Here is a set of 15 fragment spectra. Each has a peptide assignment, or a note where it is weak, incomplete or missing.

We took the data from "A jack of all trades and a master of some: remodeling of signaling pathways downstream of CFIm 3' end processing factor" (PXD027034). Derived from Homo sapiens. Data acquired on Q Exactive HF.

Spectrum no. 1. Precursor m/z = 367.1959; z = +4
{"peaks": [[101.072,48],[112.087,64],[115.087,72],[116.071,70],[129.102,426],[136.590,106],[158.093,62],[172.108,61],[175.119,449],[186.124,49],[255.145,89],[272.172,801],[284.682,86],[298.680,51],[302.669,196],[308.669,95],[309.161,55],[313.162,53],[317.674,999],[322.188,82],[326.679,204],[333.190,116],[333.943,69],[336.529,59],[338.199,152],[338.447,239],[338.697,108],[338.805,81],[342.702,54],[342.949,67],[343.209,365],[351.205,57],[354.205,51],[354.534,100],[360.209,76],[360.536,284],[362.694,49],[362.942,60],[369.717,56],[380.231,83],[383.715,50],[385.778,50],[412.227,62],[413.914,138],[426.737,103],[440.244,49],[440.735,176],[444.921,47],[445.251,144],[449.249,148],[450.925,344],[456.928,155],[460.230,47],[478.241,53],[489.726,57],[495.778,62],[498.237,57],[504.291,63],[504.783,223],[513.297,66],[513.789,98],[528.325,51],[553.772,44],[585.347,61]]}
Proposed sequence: no peptide assigned

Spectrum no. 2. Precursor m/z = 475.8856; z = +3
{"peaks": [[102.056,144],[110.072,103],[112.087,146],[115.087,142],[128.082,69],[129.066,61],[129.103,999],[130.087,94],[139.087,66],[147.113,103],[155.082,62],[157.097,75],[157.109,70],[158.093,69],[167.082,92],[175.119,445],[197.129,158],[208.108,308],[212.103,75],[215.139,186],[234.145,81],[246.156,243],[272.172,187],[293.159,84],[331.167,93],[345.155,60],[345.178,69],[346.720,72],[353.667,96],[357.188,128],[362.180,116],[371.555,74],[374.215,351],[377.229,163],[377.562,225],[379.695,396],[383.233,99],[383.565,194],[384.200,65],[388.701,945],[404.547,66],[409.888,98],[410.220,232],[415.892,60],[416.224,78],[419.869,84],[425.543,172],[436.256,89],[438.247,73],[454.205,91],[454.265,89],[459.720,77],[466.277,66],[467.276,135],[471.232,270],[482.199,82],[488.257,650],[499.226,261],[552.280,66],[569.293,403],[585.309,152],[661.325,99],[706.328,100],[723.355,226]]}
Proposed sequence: ELKTDSS(+79.97)PNQAR
Confidence in the match: 50%
Next best: ELKT(+79.97)DSSPNQAR - 20%; ELKTDS(+79.97)SPNQAR - 20%
These differ only in where the modification sits.
Organism: Homo sapiens
Assignments for the leading candidate: 175.119 y1; 246.156 y2; 374.215 y3; 488.257 y4; 585.309 y5; 293.159 y5^2+; 157.109 y1-18; 158.093 y1-17; 357.188 y3-17; 471.232 y4-17; 454.265 b4-18; 569.293 b5-18; 102.056 a1; 215.139 a2; 345.178 internal KTD; 112.087 imm R-17

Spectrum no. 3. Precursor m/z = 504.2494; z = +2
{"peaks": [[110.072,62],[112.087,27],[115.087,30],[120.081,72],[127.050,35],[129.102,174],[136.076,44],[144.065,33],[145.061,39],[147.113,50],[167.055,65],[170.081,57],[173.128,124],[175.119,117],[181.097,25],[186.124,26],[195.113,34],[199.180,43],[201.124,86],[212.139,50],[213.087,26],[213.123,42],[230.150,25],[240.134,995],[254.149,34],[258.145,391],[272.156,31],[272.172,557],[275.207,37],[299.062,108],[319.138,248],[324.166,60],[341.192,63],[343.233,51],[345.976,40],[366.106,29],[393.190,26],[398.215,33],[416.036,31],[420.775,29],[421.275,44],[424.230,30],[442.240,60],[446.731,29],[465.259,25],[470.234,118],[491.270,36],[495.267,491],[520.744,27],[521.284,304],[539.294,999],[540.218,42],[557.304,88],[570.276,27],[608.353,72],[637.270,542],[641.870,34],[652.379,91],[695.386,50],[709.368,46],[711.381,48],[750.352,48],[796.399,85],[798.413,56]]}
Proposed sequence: no reliable match

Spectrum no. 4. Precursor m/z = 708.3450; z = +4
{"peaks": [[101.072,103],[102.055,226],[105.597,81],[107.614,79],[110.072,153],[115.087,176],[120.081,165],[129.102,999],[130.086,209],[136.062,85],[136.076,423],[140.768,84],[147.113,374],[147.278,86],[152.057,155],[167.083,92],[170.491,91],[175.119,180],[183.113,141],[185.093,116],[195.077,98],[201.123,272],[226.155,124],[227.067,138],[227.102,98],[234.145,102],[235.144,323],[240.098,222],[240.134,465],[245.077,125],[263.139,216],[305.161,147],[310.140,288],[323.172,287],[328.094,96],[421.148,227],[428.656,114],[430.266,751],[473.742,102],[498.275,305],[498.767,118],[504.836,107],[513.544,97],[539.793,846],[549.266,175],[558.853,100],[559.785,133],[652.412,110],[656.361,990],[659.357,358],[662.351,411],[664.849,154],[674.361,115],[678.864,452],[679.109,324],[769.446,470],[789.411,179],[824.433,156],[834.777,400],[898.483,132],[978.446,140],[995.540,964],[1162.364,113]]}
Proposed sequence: unidentified

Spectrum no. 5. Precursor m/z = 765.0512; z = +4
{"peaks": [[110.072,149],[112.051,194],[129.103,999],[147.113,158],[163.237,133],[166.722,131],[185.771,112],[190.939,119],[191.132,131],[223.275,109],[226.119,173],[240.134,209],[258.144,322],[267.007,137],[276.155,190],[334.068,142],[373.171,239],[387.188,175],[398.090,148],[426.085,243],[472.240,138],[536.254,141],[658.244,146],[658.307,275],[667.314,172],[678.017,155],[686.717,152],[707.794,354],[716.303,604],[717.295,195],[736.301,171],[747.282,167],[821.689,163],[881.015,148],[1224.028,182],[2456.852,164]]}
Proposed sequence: no peptide assigned

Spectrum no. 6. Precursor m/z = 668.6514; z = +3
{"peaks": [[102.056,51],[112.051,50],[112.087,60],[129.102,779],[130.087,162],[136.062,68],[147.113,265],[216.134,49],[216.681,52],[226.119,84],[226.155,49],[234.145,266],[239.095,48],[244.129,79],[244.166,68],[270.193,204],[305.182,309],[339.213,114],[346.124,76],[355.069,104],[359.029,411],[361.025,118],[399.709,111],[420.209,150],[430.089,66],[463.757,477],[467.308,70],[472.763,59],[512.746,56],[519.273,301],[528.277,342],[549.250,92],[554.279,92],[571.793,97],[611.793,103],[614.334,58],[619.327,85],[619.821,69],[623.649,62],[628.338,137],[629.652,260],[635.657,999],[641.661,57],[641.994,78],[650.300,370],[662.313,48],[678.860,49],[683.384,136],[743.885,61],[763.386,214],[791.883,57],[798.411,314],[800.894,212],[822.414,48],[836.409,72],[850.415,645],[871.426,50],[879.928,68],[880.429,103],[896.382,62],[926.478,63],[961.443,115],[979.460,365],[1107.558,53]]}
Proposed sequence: unassigned

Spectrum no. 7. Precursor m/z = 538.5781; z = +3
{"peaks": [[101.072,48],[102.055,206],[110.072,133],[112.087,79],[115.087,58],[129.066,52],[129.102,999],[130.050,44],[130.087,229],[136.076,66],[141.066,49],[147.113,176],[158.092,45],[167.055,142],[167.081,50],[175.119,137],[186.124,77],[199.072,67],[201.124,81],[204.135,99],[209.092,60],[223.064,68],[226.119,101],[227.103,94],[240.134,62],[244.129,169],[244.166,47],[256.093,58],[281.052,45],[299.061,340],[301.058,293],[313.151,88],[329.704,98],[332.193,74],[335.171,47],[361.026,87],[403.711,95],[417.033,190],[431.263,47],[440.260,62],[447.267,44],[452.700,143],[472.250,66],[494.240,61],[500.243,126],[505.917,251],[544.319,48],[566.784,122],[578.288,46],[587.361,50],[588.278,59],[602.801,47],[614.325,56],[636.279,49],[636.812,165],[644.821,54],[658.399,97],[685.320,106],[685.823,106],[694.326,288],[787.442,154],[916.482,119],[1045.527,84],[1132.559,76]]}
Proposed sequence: no peptide assigned

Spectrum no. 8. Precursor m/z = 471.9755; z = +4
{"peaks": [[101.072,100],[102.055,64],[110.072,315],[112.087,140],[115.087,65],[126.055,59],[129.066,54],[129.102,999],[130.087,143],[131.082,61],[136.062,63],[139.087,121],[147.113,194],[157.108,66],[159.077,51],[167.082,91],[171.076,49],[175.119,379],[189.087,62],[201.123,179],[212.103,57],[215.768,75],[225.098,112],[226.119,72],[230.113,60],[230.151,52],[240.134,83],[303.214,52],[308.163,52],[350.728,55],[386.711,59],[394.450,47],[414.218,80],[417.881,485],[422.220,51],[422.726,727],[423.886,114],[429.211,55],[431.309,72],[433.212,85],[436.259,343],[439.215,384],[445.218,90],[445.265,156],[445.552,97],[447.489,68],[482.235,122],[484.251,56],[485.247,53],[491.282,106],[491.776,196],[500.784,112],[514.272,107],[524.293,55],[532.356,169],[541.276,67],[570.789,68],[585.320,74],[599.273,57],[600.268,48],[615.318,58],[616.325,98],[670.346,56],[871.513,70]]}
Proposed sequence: unassigned

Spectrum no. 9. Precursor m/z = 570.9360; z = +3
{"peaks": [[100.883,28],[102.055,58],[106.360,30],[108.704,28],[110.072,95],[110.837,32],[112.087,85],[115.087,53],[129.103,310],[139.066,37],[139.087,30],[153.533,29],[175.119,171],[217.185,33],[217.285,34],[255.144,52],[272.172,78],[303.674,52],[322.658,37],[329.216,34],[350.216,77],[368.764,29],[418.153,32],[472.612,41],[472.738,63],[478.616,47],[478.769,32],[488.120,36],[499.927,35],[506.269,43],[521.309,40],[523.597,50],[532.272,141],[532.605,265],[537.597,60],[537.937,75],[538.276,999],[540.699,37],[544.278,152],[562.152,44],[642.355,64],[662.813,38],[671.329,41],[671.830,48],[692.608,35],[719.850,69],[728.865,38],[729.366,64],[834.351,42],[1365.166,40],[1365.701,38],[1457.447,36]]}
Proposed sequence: not identified

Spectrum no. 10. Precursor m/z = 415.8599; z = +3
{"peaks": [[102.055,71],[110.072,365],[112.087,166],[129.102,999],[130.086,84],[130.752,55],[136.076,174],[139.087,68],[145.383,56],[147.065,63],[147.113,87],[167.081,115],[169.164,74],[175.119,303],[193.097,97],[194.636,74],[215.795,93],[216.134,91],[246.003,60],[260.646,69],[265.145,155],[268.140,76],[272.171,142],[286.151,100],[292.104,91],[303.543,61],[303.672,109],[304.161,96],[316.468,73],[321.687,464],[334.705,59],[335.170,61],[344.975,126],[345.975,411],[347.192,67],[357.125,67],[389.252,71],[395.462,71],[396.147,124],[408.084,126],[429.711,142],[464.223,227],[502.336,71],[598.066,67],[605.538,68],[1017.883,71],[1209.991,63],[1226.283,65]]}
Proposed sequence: none found

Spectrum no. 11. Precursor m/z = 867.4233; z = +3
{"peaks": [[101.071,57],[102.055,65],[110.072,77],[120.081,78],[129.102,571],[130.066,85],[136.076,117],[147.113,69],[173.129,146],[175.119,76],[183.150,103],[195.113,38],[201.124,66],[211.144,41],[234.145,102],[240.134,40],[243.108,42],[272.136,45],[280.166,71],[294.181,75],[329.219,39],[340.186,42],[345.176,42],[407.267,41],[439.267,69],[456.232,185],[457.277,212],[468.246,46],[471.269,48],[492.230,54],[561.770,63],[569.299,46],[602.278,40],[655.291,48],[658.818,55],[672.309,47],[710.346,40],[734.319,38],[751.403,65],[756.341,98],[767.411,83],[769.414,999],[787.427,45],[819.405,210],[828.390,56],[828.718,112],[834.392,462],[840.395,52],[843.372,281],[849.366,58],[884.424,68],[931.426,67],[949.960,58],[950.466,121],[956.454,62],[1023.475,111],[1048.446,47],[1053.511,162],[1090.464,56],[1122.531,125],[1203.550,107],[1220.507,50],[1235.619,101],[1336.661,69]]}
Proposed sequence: SLKQPLEQNQTIS(+79.97)PLSTYEESK
Confidence in the match: 99%
Next best: none
Chemical formula: C109H179N28O43P
Organism: Homo sapiens
Order not shown by the fragments: S1-L2, P5-I12
Assignments: 147.113 y1; 234.145 y2; 492.230 y4; 655.291 y5; 756.341 y6; 843.372 y7; 956.454 y8; 1053.511 y9; 1220.507 y10; 201.124 b2; 329.219 b3; 457.277 b4; 129.102 y1-18; 345.176 y3-18; 1122.531 y10-98; 561.770 y10-98^2+; 1235.619 y11-98; 1336.661 y12-98; 439.267 b4-18; 173.129 a2; 340.186 internal PLE; 468.246 internal QPLE; 710.346 internal PLEQNQ; 101.071 imm Q; 102.055 imm E; 136.076 imm Y

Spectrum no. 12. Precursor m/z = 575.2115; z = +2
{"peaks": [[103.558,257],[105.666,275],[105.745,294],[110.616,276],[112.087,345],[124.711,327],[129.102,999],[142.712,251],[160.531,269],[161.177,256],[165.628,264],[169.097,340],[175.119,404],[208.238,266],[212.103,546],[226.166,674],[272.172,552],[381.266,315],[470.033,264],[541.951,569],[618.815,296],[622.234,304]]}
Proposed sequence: unidentified

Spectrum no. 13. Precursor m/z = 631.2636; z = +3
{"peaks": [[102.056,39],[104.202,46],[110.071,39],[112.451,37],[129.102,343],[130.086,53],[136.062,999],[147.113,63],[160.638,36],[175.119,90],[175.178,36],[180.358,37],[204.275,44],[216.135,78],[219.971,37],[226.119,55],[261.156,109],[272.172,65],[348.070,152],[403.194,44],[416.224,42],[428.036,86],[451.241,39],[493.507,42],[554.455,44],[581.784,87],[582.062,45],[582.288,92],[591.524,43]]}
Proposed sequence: none found

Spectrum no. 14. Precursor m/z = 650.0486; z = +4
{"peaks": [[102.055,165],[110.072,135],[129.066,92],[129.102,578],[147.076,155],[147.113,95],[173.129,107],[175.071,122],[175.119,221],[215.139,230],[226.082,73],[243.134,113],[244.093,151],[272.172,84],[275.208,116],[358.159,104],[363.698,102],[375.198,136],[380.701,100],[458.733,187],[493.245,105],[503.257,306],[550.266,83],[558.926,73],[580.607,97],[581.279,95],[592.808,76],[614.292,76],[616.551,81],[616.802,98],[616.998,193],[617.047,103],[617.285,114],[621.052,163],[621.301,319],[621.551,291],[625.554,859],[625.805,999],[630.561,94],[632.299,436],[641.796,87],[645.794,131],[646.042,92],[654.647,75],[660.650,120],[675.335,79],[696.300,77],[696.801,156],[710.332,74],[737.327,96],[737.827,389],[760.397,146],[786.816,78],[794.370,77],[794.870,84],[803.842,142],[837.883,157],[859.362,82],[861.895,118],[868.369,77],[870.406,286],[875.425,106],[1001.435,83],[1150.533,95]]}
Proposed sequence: SSSLNRRDS(+79.97)NLHSSTDKEQAER
Confidence in the match: 75%
Next best: SSS(+79.97)LNRRDSNLHSSTDKEQAER - 20%
These differ only in where the modification sits.
Organism: Homo sapiens
Assignments for the leading candidate: 175.119 y1; 503.257 y4; 632.299 y5; 760.397 y6; 380.701 y6^2+; 875.425 y7; 1150.533 y10; 175.071 b2; 458.733 b8^2+; 614.292 y5-18; 244.093 b3-18; 493.245 b9-98^2+; 550.266 b10-98^2+; 675.335 b12-98^2+; 870.406 b16-98^2+; 147.076 a2; 625.554 precursor-98^4+; 645.794 precursor-17^4+; 102.055 imm E; 110.072 imm H; 625.805 precursor-98^4+ isotope; 646.042 precursor-17^4+ isotope

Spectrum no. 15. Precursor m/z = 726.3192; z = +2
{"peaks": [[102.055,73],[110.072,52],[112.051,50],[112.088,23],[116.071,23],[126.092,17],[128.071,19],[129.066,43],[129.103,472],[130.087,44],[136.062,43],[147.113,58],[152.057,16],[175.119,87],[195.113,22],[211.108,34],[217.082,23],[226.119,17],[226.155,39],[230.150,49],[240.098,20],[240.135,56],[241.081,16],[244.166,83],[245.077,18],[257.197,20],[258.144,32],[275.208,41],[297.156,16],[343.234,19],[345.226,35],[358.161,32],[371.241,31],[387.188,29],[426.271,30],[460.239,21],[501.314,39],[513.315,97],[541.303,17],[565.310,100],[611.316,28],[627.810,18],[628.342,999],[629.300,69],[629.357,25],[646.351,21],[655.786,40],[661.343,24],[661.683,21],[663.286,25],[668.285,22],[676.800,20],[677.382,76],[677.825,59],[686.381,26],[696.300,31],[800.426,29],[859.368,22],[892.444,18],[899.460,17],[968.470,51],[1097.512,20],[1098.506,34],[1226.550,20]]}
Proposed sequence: not identified